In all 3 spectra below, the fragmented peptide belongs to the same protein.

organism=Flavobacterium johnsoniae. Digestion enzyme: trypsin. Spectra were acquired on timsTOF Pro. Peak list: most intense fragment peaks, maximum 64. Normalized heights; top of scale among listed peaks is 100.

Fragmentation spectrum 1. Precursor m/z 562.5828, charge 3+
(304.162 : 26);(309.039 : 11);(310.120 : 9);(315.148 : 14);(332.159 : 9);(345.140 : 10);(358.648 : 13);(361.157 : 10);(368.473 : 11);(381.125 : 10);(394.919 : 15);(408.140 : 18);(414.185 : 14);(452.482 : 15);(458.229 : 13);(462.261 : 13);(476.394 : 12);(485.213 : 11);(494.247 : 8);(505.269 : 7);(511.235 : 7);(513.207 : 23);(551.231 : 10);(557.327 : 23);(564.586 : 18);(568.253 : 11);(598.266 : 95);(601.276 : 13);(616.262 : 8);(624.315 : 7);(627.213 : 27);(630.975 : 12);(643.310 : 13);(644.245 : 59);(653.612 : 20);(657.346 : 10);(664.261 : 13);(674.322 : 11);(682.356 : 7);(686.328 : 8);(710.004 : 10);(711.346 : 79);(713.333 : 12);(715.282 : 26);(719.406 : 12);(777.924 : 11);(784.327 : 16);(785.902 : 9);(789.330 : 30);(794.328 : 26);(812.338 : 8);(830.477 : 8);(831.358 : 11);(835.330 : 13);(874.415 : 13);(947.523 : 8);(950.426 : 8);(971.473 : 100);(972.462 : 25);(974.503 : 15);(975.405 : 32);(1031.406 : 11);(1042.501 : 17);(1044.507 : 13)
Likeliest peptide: WDPNMAPYIYMER, confident, 99%
Identified fragments: 971.473 y(7)+, 598.266 y(4)+, 711.346 y(5)+, 644.245 b(5)+, 975.405 b(8)+, 627.213 b(5)-NH3+, 304.162 y(2)+, 794.328 b(7)-H2O+, 715.282 b(6)+, 513.207 b(4)+, 1042.501 y(8)+, 874.415 y(6)+, 485.213 a(4)+, 332.159 int APY, 812.338 b(7)+, 511.235 int PNMAP

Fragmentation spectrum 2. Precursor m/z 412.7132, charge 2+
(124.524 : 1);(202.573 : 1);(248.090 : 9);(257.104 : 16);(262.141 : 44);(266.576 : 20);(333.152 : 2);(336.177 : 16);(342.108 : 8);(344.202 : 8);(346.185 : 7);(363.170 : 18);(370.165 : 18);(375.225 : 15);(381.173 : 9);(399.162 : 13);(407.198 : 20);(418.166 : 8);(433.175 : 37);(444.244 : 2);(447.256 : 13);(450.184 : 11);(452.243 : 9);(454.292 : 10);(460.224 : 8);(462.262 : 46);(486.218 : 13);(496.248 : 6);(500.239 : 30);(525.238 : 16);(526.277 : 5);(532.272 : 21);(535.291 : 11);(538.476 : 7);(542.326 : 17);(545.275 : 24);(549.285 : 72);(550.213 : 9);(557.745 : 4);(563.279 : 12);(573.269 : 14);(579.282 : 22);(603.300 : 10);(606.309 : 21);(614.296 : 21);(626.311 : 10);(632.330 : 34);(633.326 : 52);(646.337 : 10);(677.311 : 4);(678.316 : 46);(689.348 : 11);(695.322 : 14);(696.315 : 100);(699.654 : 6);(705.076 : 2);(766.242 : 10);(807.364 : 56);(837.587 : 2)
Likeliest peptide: KM(+15.99)SSIDK, confident, 99%
Identified fragments: 696.315 y(6)+, 549.285 y(5)+, 678.316 b(6)+, 462.262 y(4)+, 262.141 y(2)+, 433.175 b(4)-NH3+, 632.330 y(6)-CH4SO+, 545.275 b(5)-H2O+, 363.170 b(3)+, 375.225 y(3)+, 563.279 b(5)+, 535.291 a(5)+, 444.244 y(4)-H2O+

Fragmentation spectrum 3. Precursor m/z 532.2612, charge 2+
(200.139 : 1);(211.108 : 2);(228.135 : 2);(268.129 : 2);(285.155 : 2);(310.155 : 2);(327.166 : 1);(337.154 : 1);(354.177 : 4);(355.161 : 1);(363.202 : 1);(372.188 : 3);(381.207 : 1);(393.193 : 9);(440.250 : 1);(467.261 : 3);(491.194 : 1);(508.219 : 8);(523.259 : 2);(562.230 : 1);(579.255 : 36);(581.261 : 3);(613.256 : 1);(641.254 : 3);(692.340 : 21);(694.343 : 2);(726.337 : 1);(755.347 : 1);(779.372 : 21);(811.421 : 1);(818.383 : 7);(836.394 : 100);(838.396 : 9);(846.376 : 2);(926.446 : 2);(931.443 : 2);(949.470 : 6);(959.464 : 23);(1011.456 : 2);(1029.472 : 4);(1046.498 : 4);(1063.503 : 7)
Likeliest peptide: NLGSIADMSR, confident, 99%
Identified fragments: 836.394 y(8)+, 579.255 y(5)+, 692.340 y(6)+, 779.372 y(7)+, 393.193 y(3)+, 508.219 y(4)+, 818.383 y(8)-H2O+, 949.470 y(9)+, 354.177 b(4)-H2O+, 467.261 b(5)-H2O+, 372.188 b(4)+, 268.129 b(3)-NH3+, 228.135 b(2)+, 211.108 b(2)-NH3+, 285.155 b(3)+, 523.259 precursor-H2O++, 491.194 y(4)-NH3+, 562.230 y(5)-NH3+, 355.161 b(4)-NH3+, 200.139 a(2)+

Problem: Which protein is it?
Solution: Small ribosomal subunit protein uS2 (rpsB, A5FJG9).

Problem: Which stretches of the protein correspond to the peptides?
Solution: WDPNMAPYIYMER (24-36), KMSSIDK (114-120), NLGSIADMSR (148-157).

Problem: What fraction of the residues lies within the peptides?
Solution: 30 of 254 residues covered (12%).